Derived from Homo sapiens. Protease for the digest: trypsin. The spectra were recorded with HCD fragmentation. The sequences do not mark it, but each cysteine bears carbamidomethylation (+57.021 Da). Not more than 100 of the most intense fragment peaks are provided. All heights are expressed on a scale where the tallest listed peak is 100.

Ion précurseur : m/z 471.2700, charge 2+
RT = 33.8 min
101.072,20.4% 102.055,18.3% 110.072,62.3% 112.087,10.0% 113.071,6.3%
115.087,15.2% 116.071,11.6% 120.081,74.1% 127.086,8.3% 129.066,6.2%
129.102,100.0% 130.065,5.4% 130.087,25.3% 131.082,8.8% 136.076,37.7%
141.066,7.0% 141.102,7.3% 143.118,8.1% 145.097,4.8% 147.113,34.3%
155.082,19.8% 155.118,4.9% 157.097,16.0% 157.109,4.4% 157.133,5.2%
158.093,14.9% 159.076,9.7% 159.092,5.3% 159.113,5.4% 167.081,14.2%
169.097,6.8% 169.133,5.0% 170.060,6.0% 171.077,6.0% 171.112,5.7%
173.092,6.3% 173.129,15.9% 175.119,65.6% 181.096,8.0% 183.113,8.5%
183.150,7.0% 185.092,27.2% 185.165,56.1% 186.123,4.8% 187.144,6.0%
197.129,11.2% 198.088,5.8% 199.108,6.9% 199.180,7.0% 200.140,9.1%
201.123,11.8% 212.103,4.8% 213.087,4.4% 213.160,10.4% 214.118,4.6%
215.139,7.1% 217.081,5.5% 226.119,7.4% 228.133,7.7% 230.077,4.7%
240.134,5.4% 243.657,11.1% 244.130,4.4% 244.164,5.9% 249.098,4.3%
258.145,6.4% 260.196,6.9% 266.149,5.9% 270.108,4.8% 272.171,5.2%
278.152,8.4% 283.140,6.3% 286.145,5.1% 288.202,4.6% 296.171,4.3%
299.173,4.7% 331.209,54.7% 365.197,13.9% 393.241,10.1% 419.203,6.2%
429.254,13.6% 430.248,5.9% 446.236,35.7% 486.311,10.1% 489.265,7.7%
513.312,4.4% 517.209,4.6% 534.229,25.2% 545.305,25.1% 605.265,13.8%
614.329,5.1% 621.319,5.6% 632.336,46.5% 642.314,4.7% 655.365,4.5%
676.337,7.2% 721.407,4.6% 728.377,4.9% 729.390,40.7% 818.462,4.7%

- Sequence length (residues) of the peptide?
  A total of 9 residues.

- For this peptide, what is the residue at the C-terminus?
  Residue: arginine (R).

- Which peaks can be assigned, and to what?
  175.119,y_1 +R
331.209,y_3 +GV
446.236,y_4 +N(deam)
545.305,y_5 +V
632.336,y_6 +S
729.390,y_7 +P
365.197,y_7 2+
213.160,b_2 +LV
157.109,y_1-H2O
158.093,y_1-NH3
614.329,y_6-H2O
185.165,a_2
112.087,immonium R-NH3

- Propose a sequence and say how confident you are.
  * LVPSVN(deam)GVR 0.90

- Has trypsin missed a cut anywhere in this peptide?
  Missed cleavages: none.

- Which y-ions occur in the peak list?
  y1, y3, y4, y5, y6 and y7.

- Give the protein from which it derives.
  C-1-tetrahydrofolate synthase, cytoplasmic (MTHFD1, P11586), residues 479 to 487.